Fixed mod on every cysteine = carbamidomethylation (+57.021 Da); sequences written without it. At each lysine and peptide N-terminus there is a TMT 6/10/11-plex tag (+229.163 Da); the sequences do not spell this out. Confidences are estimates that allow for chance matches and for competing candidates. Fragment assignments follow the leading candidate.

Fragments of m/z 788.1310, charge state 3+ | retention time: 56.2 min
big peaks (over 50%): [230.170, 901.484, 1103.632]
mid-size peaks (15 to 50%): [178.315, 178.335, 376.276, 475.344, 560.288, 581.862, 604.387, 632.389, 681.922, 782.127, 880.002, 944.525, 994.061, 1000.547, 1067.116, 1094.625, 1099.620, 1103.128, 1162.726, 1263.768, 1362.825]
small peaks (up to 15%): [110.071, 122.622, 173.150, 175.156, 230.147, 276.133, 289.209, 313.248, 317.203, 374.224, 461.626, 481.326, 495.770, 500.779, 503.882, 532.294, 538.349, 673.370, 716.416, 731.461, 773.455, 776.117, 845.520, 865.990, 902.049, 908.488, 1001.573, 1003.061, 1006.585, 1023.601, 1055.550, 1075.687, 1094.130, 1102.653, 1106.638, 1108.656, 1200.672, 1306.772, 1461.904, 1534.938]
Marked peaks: y1 (376.276), y2 (475.344), y3 (604.387), y4++ (481.326), y5 (1075.687), y5++ (538.349), y6 (1162.726), y6++ (581.862), y7 (1263.768), y7++ (632.389), y8 (1362.825), y8++ (681.922), y9 (1461.904), y9++ (731.461), y11++ (845.520), y12++ (902.049), y15++ (1023.601), b1 (317.203), b2 (374.224), b4 (560.288), b5 (673.370), b7 (901.484), b8 (1000.547), b9 (1099.620), b10 (1200.672), b13++ (880.002), b14++ (944.525), b15++ (994.061), a1 (289.209), a4 (532.294), p-H2O+++ (782.127), cleaved tag (230.170)
Matches:
#1 SGGELDIVVTSNKEVK | 99%
Mods: only the fixed ones
Monoisotopic mass: 2361.3724 Da
Mass error: -0.5 ppm
Matched intensity: 62%
Bond coverage: 13 of 15
Neutral mass: 2361.371 Da
Residues the ladder does not order: G3-E4, D6-I7

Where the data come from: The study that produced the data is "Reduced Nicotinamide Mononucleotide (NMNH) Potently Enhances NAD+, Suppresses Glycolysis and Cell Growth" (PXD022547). organism=Homo sapiens. Sample conditions: material: cultured cells. Protease: trypsin. The measurements used Orbitrap Fusion Lumos as the mass spectrometer and HCD for fragmentation.